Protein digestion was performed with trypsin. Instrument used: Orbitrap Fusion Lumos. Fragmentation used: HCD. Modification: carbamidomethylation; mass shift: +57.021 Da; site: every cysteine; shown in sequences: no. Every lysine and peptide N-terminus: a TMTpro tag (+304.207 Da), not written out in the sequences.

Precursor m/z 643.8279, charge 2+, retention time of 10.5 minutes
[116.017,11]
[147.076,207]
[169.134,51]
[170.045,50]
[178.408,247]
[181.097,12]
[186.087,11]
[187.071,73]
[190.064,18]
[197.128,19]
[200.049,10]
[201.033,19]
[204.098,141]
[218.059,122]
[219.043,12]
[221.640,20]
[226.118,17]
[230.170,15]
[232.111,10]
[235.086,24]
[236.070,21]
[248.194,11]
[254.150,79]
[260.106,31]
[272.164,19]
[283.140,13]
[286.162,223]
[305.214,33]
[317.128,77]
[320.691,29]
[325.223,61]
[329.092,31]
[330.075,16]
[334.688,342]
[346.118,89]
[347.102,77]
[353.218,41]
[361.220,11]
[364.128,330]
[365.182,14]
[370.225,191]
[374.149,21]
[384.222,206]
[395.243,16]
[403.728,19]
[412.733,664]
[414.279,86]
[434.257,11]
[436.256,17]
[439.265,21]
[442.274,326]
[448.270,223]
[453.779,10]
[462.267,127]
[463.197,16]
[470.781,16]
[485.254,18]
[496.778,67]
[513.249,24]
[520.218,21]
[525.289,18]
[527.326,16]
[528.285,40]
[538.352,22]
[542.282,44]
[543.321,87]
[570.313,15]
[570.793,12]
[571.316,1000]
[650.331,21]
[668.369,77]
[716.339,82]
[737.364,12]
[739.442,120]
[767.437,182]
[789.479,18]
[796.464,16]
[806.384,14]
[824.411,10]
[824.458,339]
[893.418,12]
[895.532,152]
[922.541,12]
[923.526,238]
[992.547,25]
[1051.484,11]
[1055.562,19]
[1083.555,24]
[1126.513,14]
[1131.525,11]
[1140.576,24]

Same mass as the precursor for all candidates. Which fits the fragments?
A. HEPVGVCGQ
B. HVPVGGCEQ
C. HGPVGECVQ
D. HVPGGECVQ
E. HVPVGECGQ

The answer is HEPVGVCGQ, option A. Series b and y, matched ions: 19 for A, 4 for B, 4 for C, 4 for D and 10 for E.

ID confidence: 99%
Peak identities:
ion	m/z
y1	147.076
y2	204.098
y3	364.128
y4	463.197
y5	520.218
y7	716.339
b1	442.274
b2	571.316
b3	668.369
b4	767.437
b4++	384.222
b5	824.458
b5++	412.733
b6	923.526
b6++	462.267
b7	1083.555
b7++	542.282
b8	1140.576
b8++	570.793
y2-H2O	186.087
y2-NH3	187.071
y3-H2O	346.118
y3-NH3	347.102
b5-H2O++	403.728
a1	414.279
a2	543.321
a4	739.442
a5	796.464
a6	895.532
a7	1055.562
int(PV-CO)	169.134
int(CG-CO)	190.064
int(PV)	197.128
int(CG)	218.059
int(VC-CO)	232.111
int(PVG)	254.150
int(VC)	260.106
int(GVC)	317.128
int(PVGV)	353.218
int(GVCG)	374.149
int(PVGVC)	513.249
intact tag	305.214